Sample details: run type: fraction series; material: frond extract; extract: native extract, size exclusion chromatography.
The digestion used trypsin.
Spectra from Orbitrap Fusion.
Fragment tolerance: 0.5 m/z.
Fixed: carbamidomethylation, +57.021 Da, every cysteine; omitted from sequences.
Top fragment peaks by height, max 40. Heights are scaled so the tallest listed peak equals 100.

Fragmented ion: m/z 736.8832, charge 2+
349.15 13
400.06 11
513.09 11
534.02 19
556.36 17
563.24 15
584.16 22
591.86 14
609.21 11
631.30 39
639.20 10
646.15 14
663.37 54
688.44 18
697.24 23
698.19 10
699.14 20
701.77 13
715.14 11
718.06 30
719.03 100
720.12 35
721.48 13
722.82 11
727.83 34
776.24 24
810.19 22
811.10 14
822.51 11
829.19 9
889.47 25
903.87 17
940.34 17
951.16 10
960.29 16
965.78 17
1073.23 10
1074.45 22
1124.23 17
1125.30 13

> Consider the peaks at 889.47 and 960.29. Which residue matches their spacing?
They sit 70.82 apart, and that matches alanine (A) (residue mass 71.04).

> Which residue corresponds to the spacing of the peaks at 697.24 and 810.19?
It works out to 112.95, which fits leucine or isoleucine (L/I) (residue mass 113.08).

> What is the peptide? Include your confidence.
(ac)-SGGGVIALLENADSK - 0.99

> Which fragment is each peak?
349.15 [y3]; 534.02 [y5]; 663.37 [y6]; 776.24 [y7]; 889.47 [y8]; 960.29 [y9]; 1073.23 [y10]; 400.06 [b5]; 513.09 [b6]; 584.16 [b7]; 697.24 [b8]; 810.19 [b9]; 646.15 [y6-NH3]; 727.83 [p-H2O 2+]; 698.19 [b8 13C]; 811.10 [b9 13C]

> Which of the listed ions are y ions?
y3, y5, y6, y7, y8, y9 and y10.

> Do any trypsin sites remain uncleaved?
It has none.

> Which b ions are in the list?
b5, b6, b7, b8 and b9.

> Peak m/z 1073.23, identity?
Ion: y10. m/z: 1073.23. Corresponds to the last 10 residues (IALLENADSK), charge 1+.